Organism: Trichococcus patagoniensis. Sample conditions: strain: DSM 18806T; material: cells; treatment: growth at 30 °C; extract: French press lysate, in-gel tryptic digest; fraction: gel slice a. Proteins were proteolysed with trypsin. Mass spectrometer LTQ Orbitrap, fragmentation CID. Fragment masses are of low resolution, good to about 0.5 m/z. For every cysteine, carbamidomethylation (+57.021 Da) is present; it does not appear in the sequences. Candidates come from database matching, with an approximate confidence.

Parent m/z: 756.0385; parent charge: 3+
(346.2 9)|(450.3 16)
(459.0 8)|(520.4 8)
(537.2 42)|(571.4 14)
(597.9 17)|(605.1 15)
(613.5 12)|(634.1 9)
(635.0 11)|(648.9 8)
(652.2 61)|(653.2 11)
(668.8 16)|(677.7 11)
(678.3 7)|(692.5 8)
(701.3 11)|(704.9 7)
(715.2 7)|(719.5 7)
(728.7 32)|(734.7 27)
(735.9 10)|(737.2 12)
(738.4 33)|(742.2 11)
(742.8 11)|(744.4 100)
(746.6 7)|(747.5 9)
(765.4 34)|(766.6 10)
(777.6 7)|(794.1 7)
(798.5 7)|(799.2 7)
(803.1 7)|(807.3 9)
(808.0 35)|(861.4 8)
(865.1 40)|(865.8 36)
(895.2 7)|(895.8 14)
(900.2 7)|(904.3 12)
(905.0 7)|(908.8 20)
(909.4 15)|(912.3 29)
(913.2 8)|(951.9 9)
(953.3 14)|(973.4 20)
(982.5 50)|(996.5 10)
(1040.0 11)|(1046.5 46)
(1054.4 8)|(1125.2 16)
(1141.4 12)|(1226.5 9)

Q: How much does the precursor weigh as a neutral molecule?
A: Subtract 1.00728 from the m/z and multiply the result by 3: 2265.094 Da.

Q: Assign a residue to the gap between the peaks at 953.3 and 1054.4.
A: The gap equals 101.1 and corresponds to threonine (T), which has a residue mass of 101.0.

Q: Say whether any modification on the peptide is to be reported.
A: Yes. What should be reported: oxidation on M14 and oxidation on M18.

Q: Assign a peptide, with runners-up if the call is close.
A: CNALGKPVITATQM(ox)LDSM(ox)QR [0.99]

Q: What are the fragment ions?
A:
* 346.2 = b3
* 450.3 = y3
* 459.0 = b4
* 537.2 = y4
* 571.4 = y9^2
* 652.2 = y5
* 653.2 = y5 isotope
* 668.8 = b13-18^2
* 677.7 = b13^2
* 704.9 = y12-18^2
* 765.4 = y6
* 766.6 = y6 isotope
* 808.0 = b15^2
* 865.1 = b16^2
* 904.3 = y16^2
* 908.8 = b17^2
* 912.3 = y7
* 913.2 = y7 isotope
* 953.3 = b9
* 973.4 = b18-18^2
* 982.5 = b18^2
* 996.5 = y18^2
* 1046.5 = b19^2
* 1054.4 = b10
* 1141.4 = y9
* 1226.5 = b12

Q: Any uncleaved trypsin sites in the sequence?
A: The peptide contains none.

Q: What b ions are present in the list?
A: b3, b4, b9, b10, b12, b13, b15, b16, b17, b18 and b19.

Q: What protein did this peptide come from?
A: Pyruvate kinase (C8U37_10753, A0A2T5ILI6), residues 267 to 286.

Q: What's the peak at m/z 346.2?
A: m/z 346.2 represents b3, namely the first 3 residues (CNA), charge 1+.